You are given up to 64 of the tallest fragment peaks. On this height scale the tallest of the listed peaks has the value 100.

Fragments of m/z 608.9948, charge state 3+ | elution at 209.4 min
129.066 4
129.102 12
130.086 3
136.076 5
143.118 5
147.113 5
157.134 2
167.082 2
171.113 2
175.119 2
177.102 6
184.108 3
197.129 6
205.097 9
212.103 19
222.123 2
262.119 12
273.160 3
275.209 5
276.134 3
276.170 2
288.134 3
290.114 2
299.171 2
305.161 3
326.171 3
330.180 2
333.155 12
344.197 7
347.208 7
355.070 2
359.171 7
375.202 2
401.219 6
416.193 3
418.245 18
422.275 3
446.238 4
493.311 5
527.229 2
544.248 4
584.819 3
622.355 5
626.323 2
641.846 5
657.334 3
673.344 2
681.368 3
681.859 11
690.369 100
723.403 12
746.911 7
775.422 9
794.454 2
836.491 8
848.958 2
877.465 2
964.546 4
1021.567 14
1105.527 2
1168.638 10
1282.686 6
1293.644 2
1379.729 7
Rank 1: AGFGLPNFGQLTEAFKK - 99%
Matched intensity: 86%; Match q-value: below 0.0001
Annotation: 147.113 -> y1+, 275.209 -> y2+, 422.275 -> y3+, 493.311 -> y4+, 622.355 -> y5+, 723.403 -> y6+, 836.491 -> y7+, 964.546 -> y8+, 1021.567 -> y9+, 1168.638 -> y10+, 584.819 -> y10++, 1282.686 -> y11+, 641.846 -> y11++, 1379.729 -> y12+, 690.369 -> y12++, 746.911 -> y13++, 775.422 -> y14++, 848.958 -> y15++, 877.465 -> y16++, 129.066 -> b2+, 276.134 -> b3+, 333.155 -> b4+, 446.238 -> b5+, 657.334 -> b7+, 129.102 -> y1-H2O+, 130.086 -> y1-NH3+, 681.368 -> y12-H2O++, 681.859 -> y12-NH3++, 305.161 -> a4+, 418.245 -> a5+, 143.118 -> internal GL-CO, 171.113 -> internal GL, 177.102 -> internal GF-CO, 184.108 -> internal PN-CO, 205.097 -> internal GF, 212.103 -> internal PN, 262.119 -> internal NF, 276.170 -> internal FK, 299.171 -> internal GQL, 347.208 -> internal AFK, 359.171 -> internal PNF, 375.202 -> internal GFGL, 416.193 -> internal PNFG, 544.248 -> internal PNFGQ

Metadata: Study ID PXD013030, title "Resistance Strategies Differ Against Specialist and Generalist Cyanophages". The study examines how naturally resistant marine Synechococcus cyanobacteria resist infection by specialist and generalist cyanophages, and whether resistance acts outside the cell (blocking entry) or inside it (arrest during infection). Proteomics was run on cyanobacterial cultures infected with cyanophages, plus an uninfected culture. Conditions of this sample: organism: Synechococcus; treatment: cyanophage infection. Proteins were subjected to digestion with trypsin. Instrument: Q Exactive (fragmentation by HCD).